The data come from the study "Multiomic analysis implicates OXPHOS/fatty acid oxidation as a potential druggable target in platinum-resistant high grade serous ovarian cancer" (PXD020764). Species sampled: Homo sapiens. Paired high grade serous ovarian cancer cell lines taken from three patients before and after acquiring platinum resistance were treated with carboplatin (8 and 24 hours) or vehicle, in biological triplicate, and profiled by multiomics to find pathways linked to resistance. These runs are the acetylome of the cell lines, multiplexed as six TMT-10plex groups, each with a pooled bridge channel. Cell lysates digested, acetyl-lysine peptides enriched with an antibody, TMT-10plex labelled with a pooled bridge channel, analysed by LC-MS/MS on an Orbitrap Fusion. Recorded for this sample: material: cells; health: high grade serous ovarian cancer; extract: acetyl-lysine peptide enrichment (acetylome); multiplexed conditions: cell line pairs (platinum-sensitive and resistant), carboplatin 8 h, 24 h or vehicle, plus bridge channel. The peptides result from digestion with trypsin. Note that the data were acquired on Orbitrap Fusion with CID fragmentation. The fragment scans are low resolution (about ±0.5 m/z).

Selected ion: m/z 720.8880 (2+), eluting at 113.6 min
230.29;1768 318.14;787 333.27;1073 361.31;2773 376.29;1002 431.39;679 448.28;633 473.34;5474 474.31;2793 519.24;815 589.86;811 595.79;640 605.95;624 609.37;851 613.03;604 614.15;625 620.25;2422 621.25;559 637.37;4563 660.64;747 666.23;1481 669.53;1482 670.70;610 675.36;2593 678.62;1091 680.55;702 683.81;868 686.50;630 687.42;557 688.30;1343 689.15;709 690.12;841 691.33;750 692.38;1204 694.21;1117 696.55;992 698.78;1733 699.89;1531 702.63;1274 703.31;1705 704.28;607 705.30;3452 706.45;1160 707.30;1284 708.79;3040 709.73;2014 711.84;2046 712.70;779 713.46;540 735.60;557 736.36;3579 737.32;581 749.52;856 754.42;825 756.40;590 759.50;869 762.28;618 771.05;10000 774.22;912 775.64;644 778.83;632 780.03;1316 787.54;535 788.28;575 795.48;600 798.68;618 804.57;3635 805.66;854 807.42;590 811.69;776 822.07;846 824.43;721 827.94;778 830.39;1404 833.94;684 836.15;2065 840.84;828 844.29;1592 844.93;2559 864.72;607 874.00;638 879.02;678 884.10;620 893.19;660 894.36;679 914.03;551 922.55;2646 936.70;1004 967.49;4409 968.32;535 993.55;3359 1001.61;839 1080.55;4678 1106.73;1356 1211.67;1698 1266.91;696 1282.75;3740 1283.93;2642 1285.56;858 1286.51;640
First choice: [TMT6plex]-MLYVWALC[Carbamidomethyl]R
Certainty: very high, 99%
Formula: C64[13C]4H106N15[15N]O14S2
Precursor mass error: -0.4 ppm
Matched intensity: 34%
Cleavages seen: 7 of 8
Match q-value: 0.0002
Organism: Homo sapiens
Order not shown by the fragments: C8-R9
Identified fragments: 1080.55 y8, 637.37 b3, 967.49 y7, 804.57 y6, 736.36 b4, 705.30 y5, 993.55 b6, 474.31 b2, 361.31 b1, 922.55 b5, 711.84 p-H2O++, 1106.73 b7, 688.30 y5-NH3, 706.45 y5 isotope, 333.27 a1, 805.66 y6 isotope, 609.37 a3, 519.24 y4, 318.14 y2-NH3, 689.15 y5-NH3 isotope, 448.28 y3, 737.32 b4 isotope, 968.32 y7 isotope